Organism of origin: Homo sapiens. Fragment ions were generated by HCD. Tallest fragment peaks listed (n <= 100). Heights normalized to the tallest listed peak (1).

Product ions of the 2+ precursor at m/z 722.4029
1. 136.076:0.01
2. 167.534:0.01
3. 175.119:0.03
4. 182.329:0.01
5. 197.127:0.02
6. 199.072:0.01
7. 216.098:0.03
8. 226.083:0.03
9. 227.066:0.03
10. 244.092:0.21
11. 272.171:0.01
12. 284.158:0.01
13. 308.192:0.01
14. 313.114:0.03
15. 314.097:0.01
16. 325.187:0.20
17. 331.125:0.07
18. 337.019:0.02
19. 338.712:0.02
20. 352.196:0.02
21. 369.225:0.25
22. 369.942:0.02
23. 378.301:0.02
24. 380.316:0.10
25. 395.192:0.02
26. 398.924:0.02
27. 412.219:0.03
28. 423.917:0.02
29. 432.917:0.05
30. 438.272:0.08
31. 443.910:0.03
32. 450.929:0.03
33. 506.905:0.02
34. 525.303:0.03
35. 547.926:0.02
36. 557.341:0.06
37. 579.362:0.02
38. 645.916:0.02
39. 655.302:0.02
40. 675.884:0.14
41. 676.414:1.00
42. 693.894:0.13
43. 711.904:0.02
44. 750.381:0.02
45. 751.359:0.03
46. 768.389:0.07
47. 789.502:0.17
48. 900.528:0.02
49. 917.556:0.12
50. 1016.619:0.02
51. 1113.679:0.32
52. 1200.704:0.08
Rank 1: NESPVQLPPLPPR (secure, 99%)
Modifications: none; Molecular formula: C65H106N18O19; Theoretical neutral mass: 1442.7882 Da; Precursor error: +2.1 ppm; Share of listed intensity explained: 80%; Bond coverage: 10 of 12; Protein: SLP adapter and CSK-interacting membrane protein (SCIMP, Q6UWF3); Species: Homo sapiens; Precursor neutral mass: 1442.791 Da; Residues the ladder does not order: N1-E2, P9-L10
Fragment matches: y_1 at 175.119, y_2 at 272.171, y_3 at 369.225, y_5 at 579.362, y_6 at 676.414, y_6^2+ at 338.712, y_7 at 789.502, y_8 at 917.556, y_9 at 1016.619, y_10 at 1113.679, y_10^2+ at 557.341, y_11 at 1200.704, b_2 at 244.092, b_3 at 331.125, b_6 at 655.302, b_7 at 768.389, y_3-17 at 352.196, y_8-17 at 900.528, b_2-18 at 226.083, b_2-17 at 227.066, b_3-18 at 313.114, b_3-17 at 314.097, b_7-18 at 750.381, b_7-17 at 751.359, a_2 at 216.098, internal-PV at 197.127, internal-PVQ at 325.187, internal-SPVQ at 412.219, internal-PVQL at 438.272